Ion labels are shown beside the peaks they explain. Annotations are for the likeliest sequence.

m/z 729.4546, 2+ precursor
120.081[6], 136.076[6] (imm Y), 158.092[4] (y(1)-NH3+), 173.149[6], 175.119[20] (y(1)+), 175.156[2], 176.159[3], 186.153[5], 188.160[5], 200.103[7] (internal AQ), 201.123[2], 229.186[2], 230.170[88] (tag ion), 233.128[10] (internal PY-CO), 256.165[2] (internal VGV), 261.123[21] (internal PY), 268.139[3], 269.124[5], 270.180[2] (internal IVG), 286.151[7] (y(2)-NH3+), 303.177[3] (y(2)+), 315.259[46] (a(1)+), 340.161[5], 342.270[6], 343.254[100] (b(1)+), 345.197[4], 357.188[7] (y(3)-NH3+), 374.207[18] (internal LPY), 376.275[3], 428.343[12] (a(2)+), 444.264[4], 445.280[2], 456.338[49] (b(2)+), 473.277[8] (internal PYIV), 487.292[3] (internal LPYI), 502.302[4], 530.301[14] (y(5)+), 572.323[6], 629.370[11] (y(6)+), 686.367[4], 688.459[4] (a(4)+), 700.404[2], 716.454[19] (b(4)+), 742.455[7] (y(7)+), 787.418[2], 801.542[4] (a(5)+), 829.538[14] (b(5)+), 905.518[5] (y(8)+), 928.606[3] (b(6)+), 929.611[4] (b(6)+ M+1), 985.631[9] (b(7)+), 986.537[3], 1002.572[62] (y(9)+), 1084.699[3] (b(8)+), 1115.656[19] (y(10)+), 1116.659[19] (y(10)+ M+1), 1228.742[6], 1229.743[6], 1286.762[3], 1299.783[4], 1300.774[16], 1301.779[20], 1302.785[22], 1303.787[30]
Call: [+229.1629]-LLPYIVGVAQR
ID confidence: very strong, 99%
Other contenders: none
Modified residues: a TMT 6/10/11-plex tag on the N-terminus
Elemental formula: C66[13C]4H117N16[15N]O16
Precursor error: -1.5 ppm
Explained intensity: 76%
Bond coverage: 10 of 10
Protein's organism: Homo sapiens
Precursor neutral mass: 1456.895 Da

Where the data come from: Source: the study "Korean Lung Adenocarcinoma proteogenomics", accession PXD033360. The analysed material came from Homo sapiens. The digestion used trypsin. Spectra were recorded on Q Exactive using HCD fragmentation.